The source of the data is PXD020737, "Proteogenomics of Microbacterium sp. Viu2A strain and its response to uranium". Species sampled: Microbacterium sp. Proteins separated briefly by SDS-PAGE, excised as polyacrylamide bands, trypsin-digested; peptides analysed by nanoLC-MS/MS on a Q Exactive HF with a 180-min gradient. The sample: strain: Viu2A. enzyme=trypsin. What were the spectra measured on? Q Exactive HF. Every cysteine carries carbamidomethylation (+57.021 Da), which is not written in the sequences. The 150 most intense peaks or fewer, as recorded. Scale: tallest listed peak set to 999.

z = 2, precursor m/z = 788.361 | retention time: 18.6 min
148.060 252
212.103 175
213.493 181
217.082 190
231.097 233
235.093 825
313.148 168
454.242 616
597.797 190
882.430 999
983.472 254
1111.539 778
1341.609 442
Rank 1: RPAEPTTETQTESE (90%)
Formula: C63H102N18O29; Monoisotopic mass: 1574.7060 Da; Intensity explained: 90%; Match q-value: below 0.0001
Peak identities: 148.06 -> y1 | 217.08 -> y2-H2O | 231.10 -> internal TE | 235.09 -> y2 | 454.24 -> b4 | 597.80 -> b11-H2O++ | 882.43 -> b8 | 983.47 -> b9 | 1111.54 -> b10 | 1341.61 -> b12